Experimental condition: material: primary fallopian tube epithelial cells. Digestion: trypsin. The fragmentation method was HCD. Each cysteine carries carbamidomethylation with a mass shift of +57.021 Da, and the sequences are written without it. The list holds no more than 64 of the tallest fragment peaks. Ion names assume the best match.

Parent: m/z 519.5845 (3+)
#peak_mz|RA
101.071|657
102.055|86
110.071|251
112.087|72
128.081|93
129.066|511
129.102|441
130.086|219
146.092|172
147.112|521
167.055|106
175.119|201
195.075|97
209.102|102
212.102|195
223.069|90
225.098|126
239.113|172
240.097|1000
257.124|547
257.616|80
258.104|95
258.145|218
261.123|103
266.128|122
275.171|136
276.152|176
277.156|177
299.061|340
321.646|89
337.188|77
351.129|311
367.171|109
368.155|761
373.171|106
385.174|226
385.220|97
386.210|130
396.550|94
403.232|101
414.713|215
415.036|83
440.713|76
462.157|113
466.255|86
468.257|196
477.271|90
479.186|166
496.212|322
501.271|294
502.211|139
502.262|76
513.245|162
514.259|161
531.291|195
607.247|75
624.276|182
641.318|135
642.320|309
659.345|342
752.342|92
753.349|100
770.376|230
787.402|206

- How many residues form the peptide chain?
  12 residues in total.

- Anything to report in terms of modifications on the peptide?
  No.

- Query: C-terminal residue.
  Lysine, symbol K.

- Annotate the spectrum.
  240.097: b2-H2O+
368.155: b3-H2O+
101.071: imm. Q
257.124: internal QQ
147.112: y1+
129.102: y1-H2O+
659.345: y5+
496.212: b4-H2O+
642.320: y5-NH3+
770.376: y6-NH3+
130.086: y1-NH3+
258.145: y2-NH3+
787.402: y6+
531.291: y4+
624.276: b5-H2O+
514.259: y4-NH3+
275.171: y2+
403.232: y3+
385.220: y3-H2O+
258.104: b2+
102.055: a1+

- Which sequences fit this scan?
  1. EQQQQQQQQQQK, 0.99

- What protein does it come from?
  ATP-binding cassette sub-family F member 1 (ABCF1, Q8NE71), residues 63 to 74; the same sequence is also encoded elsewhere (other genes: 1).

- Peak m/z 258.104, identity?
  m/z 258.104: b2+, the first 2 residues (EQ), charge 1+.

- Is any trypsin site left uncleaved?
  Zero.